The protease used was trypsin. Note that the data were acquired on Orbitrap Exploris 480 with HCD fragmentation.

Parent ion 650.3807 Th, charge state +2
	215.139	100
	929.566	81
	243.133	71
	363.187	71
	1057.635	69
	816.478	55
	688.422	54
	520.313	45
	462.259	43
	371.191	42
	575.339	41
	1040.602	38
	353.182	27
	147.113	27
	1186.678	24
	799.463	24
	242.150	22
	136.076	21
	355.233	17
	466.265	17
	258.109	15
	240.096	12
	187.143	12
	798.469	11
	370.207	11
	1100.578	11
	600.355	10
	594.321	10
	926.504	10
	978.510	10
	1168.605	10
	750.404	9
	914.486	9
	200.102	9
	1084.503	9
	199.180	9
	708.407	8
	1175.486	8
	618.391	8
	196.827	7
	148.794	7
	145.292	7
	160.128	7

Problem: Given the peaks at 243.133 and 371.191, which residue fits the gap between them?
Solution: Spacing 128.058 -> glutamine (Q), residue mass 128.059.

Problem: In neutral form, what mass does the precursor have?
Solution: Mass (neutral) 1298.747 Da, computed as (m/z − 1.00728) × 2.

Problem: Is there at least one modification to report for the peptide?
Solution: Negative.

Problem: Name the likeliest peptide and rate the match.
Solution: IEQLQLLVSEK
Posterior probability: 0.99

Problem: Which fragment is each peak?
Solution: 147.113 y1; 215.139 a2; 240.096 internal EQ-H2O; 242.150 internal QL; 243.133 b2; 258.109 internal EQ; 353.182 b3-H2O; 355.233 internal LQL; 363.187 y3; 370.207 internal QLQ; 371.191 b3; 462.259 y4; 466.265 b4-H2O; 520.313 y9-H2O(2+); 575.339 y5; 594.321 b5-H2O; 688.422 y6; 798.469 y7-H2O; 799.463 y7-NH3; 816.478 y7; 929.566 y8; 1040.602 y9-NH3; 1057.635 y9; 1186.678 y10

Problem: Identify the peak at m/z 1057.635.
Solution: Identity of m/z 1057.635: y9 - the last 9 residues (QLQLLVSEK), charge 1+.

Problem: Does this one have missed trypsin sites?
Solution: No, none.